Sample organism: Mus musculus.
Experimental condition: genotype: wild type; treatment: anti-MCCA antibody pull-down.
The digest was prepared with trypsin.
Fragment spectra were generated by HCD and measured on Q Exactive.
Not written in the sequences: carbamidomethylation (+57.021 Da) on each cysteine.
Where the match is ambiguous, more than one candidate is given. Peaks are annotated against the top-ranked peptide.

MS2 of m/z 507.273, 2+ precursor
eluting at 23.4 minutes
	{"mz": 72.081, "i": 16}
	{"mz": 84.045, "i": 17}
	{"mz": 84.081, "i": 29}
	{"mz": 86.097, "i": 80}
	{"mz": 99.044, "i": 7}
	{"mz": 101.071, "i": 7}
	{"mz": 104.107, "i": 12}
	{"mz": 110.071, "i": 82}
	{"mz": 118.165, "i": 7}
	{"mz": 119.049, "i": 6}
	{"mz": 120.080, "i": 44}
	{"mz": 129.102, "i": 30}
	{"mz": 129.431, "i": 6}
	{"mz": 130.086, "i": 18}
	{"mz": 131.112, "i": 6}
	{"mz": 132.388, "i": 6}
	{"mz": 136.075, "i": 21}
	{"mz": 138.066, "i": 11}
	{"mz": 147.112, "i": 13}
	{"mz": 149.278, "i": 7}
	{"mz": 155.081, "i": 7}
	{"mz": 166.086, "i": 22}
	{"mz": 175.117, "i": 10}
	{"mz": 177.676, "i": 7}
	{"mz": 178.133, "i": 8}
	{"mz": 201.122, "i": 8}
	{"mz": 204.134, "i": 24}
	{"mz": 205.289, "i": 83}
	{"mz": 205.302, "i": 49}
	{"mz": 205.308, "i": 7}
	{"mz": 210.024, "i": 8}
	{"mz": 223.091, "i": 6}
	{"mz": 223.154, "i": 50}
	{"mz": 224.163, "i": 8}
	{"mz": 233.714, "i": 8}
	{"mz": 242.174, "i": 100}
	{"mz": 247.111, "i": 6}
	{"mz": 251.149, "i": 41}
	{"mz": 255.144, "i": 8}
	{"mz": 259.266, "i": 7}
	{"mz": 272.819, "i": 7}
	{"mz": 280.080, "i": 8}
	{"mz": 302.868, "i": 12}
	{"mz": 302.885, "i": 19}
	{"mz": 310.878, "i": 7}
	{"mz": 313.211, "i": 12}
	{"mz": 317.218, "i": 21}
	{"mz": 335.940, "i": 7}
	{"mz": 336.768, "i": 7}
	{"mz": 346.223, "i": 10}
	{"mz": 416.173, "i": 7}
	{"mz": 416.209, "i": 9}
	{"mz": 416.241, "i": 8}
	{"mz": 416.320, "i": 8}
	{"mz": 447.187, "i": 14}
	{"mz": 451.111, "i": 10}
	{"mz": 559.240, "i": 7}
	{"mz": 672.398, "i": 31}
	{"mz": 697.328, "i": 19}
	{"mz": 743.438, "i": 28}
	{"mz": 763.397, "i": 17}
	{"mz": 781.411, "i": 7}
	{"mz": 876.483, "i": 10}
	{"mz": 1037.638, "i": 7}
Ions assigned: 84.08 -> imm. K-NH3, 86.10 -> imm. L/I, 110.07 -> imm. H, 129.10 -> y1-H2O+, 130.09 -> y1-NH3+, 147.11 -> y1+, 204.13 -> y2+, 223.15 -> a2+, 251.15 -> b2+, 317.22 -> y3+, 346.22 -> b3-H2O+, 447.19 -> internal LW[+31.9898]D, 697.33 -> b5+, 763.40 -> y6+, 876.48 -> y7+
Rank 1: HLLW[+31.9898]DLGK (prob. 85%)
PTMs: dioxidation on W4 | Molecular formula: C47H72N12O13 | Backbone bonds with an ion: 5 of 7 | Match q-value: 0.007 | Protein: Succinate dehydrogenase cytochrome b560 subunit, mitochondrial (Sdhc, Q9CZB0) | Residues: 134-141 | Species: Mus musculus | Observed mass: 1012.531 Da | Residues whose order the peaks leave open: L3-D5